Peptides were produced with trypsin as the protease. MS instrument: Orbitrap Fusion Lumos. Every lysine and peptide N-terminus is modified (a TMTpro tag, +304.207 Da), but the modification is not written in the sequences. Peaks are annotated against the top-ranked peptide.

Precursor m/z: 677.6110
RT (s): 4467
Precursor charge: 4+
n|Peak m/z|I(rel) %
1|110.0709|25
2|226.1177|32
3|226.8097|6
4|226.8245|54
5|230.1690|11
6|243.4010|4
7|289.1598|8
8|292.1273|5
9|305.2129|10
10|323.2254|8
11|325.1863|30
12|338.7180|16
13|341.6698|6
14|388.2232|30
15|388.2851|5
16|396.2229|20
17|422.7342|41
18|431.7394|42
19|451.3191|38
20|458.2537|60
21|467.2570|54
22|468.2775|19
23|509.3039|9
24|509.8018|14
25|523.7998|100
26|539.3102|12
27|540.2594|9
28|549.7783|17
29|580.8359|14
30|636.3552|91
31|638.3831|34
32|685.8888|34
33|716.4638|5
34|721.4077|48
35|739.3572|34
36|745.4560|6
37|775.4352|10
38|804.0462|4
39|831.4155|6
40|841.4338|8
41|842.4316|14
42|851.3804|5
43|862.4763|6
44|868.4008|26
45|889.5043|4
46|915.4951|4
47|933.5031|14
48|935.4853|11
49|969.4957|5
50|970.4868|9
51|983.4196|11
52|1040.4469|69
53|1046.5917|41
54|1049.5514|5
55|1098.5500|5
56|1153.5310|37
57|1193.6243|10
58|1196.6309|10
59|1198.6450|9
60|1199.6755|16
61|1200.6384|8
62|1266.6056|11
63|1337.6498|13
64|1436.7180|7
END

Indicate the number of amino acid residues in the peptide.
Number of residues: 23.

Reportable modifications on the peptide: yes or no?
Nope.

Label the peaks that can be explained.
y2: 289.1598
y4: 540.2594
y6++: 341.6698
y7: 739.3572
y8: 868.4008
y9: 983.4196
y10: 1040.4469
y11: 1153.5310
y12: 1266.6056
y13: 1337.6498
y14: 1436.7180
y16++: 831.4155
b2: 539.3102
b3: 638.3831
b4: 775.4352
b4++: 388.2232
b5: 862.4763
b5++: 431.7394
b6: 933.5031
b6++: 467.2570
b7: 1046.5917
b7++: 523.7998
b9++: 636.3552
b10++: 685.8888
b11++: 721.4077
b5-H2O++: 422.7342
b6-H2O: 915.4951
b6-H2O++: 458.2537
int PQ: 226.1177
int PQV: 325.1863
int PQVA: 396.2229
int PQVAL: 509.3039
imm H: 110.0709
tag ion: 305.2129

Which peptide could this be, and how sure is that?
  FSVHSALPQVALLGDEGAANHNR, 0.99